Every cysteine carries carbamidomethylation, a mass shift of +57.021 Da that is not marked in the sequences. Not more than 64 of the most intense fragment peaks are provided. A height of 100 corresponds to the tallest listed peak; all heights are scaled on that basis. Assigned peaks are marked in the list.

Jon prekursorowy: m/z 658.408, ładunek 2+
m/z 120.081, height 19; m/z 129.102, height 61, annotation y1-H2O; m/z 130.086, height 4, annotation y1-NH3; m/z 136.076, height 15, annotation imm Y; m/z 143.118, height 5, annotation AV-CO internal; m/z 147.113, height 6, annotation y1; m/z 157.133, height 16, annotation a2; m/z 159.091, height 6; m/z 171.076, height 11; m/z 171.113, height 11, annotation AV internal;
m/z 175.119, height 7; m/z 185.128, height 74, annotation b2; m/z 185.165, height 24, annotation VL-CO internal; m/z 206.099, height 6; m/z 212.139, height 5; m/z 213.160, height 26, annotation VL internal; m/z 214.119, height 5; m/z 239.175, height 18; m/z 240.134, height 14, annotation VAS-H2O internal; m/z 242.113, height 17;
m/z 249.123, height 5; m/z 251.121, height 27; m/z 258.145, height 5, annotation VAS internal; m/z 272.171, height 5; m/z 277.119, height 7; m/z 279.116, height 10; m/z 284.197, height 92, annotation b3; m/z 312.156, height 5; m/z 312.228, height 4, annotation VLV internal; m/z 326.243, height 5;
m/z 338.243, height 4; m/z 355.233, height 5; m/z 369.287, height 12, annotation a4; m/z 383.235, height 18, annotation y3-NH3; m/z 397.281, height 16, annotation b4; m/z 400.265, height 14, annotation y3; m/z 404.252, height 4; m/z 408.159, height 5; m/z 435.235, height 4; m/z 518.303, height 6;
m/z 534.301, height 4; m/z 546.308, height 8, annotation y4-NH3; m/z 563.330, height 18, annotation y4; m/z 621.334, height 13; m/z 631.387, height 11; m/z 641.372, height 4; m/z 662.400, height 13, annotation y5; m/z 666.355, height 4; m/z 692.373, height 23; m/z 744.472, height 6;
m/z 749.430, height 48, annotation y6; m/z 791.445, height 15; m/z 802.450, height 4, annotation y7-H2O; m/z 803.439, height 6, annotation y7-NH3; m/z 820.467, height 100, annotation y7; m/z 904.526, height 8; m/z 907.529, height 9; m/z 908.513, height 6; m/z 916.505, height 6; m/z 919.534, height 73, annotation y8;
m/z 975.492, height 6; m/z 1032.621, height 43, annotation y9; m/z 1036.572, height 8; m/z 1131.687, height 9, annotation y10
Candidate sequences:
  LAVLVASVYPRK - very strong
Elemental formula: C62H106N16O15 | Observed mass: 1314.801 Da | Order not fixed by the main ion series: L1-A2, P10-R11

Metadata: Sample details: run type: standard. These are HCD spectra. These are synthetic peptides, not a digest.